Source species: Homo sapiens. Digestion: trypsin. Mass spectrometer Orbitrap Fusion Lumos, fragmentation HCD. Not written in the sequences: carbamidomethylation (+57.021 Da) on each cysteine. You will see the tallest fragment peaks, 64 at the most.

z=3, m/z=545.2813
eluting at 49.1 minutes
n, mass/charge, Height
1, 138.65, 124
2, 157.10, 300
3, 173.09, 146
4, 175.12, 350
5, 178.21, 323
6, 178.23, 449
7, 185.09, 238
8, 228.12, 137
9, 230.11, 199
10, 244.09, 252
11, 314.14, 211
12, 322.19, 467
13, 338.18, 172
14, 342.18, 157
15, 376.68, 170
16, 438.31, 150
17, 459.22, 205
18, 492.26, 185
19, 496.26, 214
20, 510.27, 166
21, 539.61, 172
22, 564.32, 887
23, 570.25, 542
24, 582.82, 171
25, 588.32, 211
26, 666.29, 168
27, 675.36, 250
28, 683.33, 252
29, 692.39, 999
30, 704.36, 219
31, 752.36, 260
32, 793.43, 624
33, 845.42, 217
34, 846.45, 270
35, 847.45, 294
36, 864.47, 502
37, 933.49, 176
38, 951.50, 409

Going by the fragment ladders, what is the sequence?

The precursor at m/z 545.2813, charge 3+, has a neutral mass of 1632.822 Da.

y ladder, read from the C-terminal end, beginning with water plus a proton (19.018):
y1 175.12: +156.10 = R
y2 322.19: +147.07 = F
y(n) 564.32: +242.13 = a gap (could be E + L/I, or K + N, in either order)
y(n) 692.39: +128.07 = Q
y(n) 793.43: +101.04 = T
y(n) 864.47: +71.04 = A
y(n) 951.50: +87.03 = S
Mass difference, last y ion to MH+: 682.33 = an unread stretch

b-ion ladder, read starting at the N-terminus, from a single proton (1.007):
b2 185.09: +184.08 = a gap (could be P + S, in either order)
b3 314.14: +129.05 = E
b5 570.25: +256.11 = possibly Q + Q
b6 683.33: +113.08 = L/I

From these steps alone: (184.08 Da)E(256.11 Da)LSATQ(242.13 Da)FR. Mass does not tell L from I, so L stands for either.

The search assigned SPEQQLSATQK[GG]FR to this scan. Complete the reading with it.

- SP: calculated 184.085, observed 184.08
- QQ: calculated 256.117, observed 256.11
- K[GG]: calculated 242.138, observed 242.13
The whole peptide comes to 1632.822 Da, against 1632.822 measured.

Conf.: almost certain, 99%
Ions assigned: 157.10 (a2), 173.09 (int. AT), 175.12 (y1), 185.09 (b2), 314.14 (b3), 322.19 (y2), 338.18 (y4-NH3^2), 539.61 (parent-NH3^3), 564.32 (y3), 570.25 (b5), 588.32 (y9-NH3^2), 675.36 (y4-NH3), 683.33 (b6), 692.39 (y4), 752.36 (b7-H2O), 793.43 (y5), 847.45 (y6-NH3), 864.47 (y6), 933.49 (y7-H2O), 951.50 (y7)